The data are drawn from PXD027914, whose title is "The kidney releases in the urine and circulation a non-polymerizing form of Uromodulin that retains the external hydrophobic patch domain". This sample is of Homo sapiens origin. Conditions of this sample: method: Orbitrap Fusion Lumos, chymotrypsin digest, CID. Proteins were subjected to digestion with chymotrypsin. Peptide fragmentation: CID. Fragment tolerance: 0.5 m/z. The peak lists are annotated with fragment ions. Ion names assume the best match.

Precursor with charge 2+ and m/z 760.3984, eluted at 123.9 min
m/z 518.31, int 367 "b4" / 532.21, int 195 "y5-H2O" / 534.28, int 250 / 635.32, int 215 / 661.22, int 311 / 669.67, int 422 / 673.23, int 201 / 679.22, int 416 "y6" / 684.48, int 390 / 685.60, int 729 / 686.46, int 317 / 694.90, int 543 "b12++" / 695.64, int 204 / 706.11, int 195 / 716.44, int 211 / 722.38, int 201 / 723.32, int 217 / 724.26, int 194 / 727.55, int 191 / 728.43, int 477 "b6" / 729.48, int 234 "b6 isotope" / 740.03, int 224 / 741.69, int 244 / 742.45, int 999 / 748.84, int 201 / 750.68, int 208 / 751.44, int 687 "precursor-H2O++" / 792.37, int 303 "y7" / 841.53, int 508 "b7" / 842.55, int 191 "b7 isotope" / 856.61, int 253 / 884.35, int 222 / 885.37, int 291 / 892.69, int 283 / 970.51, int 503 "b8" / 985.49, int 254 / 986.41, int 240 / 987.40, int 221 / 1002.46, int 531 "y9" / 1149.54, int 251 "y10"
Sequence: KIEFPILEDSSEL
Estimated confidence: secure, 99%
Molecular formula: C69H110N14O24
Matched intensity: 40%
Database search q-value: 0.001
Observed mass: 1518.782 Da